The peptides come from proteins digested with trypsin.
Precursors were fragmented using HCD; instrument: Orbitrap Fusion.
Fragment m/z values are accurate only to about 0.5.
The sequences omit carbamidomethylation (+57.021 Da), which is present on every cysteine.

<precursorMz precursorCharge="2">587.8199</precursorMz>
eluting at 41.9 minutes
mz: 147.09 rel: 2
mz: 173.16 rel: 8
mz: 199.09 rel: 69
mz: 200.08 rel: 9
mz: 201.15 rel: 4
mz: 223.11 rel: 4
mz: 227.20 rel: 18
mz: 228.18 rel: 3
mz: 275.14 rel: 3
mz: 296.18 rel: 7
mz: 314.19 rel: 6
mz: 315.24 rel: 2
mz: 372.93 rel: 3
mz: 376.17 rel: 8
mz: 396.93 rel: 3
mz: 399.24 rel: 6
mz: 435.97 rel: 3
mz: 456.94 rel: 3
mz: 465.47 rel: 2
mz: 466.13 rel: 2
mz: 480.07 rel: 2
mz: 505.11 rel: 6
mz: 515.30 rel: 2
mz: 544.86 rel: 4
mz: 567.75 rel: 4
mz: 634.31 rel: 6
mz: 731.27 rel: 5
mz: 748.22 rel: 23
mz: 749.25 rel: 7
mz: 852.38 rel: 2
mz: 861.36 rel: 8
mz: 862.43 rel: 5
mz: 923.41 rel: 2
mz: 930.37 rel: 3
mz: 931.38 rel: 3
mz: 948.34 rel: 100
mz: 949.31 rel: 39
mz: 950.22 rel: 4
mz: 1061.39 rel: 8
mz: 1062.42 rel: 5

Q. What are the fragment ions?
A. y(1)+ +K at 147.09, y(2)+ +Q at 275.14, y(3)+ +T at 376.17, y(4)+ +E at 505.11, y(5)+ +E at 634.31, y(6)+ +N at 748.22, y(7)+ +I at 861.36, y(8)+ +S at 948.34, y(9)+ +I at 1061.39, b(2)+ +II at 227.20, b(3)+ +S at 314.19, y(6)-NH3+ at 731.27, y(8)-H2O+ at 930.37, b(3)-H2O+ at 296.18, a(2)+ at 199.09, a(4)+ at 399.24, y(6)+ isotope at 749.25, y(7)+ isotope at 862.43, y(8)+ isotope at 949.31, y(9)+ isotope at 1062.42

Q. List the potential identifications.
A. IISINEETQK
Certainty: high, 99%
Lower-ranked matches: none close

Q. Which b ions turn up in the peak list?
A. b2 and b3.

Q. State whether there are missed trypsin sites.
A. No site was missed.

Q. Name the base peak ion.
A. The peak at m/z 948.34 belongs to y(8)+, i.e. the last 8 residues (SINEETQK), charge 1+.